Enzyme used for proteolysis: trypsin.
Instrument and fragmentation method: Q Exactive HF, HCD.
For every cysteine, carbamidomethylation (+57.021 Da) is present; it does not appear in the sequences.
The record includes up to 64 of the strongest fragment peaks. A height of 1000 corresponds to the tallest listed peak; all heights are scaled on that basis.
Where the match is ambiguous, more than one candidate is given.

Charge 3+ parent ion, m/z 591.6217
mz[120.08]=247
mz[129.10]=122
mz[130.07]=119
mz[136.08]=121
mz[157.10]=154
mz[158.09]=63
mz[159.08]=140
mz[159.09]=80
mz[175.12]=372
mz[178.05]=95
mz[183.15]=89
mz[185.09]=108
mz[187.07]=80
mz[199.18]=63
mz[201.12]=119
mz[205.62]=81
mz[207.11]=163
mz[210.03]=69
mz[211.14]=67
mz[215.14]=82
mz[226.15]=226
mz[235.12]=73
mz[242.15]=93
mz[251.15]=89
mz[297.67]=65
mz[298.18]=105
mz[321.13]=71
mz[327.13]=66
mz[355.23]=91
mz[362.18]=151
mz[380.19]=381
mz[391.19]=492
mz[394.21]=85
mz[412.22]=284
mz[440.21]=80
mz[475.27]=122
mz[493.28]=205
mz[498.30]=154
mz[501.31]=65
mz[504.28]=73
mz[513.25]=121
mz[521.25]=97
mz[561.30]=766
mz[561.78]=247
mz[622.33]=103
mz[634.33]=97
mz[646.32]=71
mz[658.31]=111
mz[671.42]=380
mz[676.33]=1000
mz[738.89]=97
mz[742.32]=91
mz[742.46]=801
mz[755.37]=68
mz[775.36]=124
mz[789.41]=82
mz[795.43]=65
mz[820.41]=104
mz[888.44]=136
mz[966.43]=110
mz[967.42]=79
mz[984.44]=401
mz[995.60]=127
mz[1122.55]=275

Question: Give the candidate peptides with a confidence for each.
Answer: ELHIFDNDLN[Deamidated]GISER, 99%

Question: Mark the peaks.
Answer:
676.33	y6
561.30	y5
391.19	y3
984.44	b8
380.19	b3
175.12	y1
120.08	imm. F
493.28	b4
362.18	b3-H2O
475.27	b4-H2O
201.12	int. IS
658.31	y6-H2O
966.43	b8-H2O
622.33	b5-H2O
251.15	int. LH
215.14	a2
789.41	y7
967.42	b8-NH3
504.28	y4
755.37	b6
158.09	y1-NH3

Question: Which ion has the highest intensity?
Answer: The signal at m/z 676.33 corresponds to y6, namely the last 6 residues (NGISER), charge 1+.

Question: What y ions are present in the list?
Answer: y1, y3, y4, y5, y6 and y7.